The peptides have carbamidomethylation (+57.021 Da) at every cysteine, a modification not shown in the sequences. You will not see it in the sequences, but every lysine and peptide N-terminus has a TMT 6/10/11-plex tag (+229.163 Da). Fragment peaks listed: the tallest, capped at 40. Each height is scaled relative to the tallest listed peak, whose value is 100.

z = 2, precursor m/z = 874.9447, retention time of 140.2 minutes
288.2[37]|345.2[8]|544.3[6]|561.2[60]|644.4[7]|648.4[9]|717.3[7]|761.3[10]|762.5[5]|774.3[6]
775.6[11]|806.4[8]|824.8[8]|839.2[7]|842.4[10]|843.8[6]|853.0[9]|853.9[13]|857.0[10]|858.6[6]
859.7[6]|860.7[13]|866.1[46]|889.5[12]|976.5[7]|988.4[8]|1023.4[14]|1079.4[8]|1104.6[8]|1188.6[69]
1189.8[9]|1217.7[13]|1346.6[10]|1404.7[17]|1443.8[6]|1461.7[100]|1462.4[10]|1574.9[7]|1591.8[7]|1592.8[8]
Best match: DTDSLQSQIEDIR (confidence 99%)
Mass error: -2.4 ppm
Cleavages seen: 11 of 12
From protein: Microtubule-actin cross-linking factor 1 (Macf1, D3ZHV2)
Location: 3089-3101
Labelled peaks: y(2) 288.2; b(1) 345.2; b(3)-NH3 544.3; b(3) 561.2; b(4) 648.4; b(5) 761.3; b(5) isotope 762.5; y(7)-H2O 842.4; precursor-H2O++ 866.1; b(6) 889.5; b(7) 976.5; y(8) 988.4; b(8) 1104.6; y(10) 1188.6; y(10) isotope 1189.8; b(9) 1217.7; b(10) 1346.6; y(12) 1404.7; b(11)-H2O 1443.8; b(11) 1461.7; b(12) 1574.9

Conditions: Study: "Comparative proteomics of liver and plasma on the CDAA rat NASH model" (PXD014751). The sample was prepared from Rattus norvegicus. Digestion: trypsin. Spectra from Orbitrap Fusion Lumos, fragmentation method CID. Fragment m/z values are accurate only to about 0.5.